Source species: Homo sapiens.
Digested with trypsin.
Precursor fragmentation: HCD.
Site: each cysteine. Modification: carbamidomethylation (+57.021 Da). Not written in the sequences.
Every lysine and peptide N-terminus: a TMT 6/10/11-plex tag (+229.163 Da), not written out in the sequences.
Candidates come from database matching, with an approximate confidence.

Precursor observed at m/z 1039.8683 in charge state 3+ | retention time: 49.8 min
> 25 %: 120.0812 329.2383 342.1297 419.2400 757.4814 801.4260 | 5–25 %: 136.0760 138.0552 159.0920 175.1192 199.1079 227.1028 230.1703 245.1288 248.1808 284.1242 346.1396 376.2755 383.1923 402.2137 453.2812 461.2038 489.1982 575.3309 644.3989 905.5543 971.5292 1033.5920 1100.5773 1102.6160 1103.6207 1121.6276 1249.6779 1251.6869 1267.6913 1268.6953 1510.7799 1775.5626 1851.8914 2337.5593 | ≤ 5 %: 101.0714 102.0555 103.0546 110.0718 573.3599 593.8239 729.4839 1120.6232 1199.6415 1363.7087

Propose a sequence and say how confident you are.
VPFALFESFPEDFYVEGLPEGVPFR
Chance of being right: 99%

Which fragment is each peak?
Imm-F 120.08, y7 801.43, internal-PED 342.13, b5 757.48, b1 329.24, y3 419.24, Imm-Y 136.08, y5 575.33, b4 644.40, internal-PE-CO 199.11, y10 1100.58, cleaved tag 230.17, internal-PE 227.10, y3-NH3 402.21, y9 971.53, b7 1033.59, internal-FPED 489.20, internal-PEGV 383.19, y1 175.12, internal-ESFP 461.20, b9 iso1 1268.70, b8-H2O iso1 1103.62, internal-PF 245.13, b9 1267.69, b9-H2O 1249.68, internal-PEG 284.12, b8-H2O 1102.62, y11 1199.64, b3 573.36, a5 729.48, b8 1120.62, Imm-E 102.06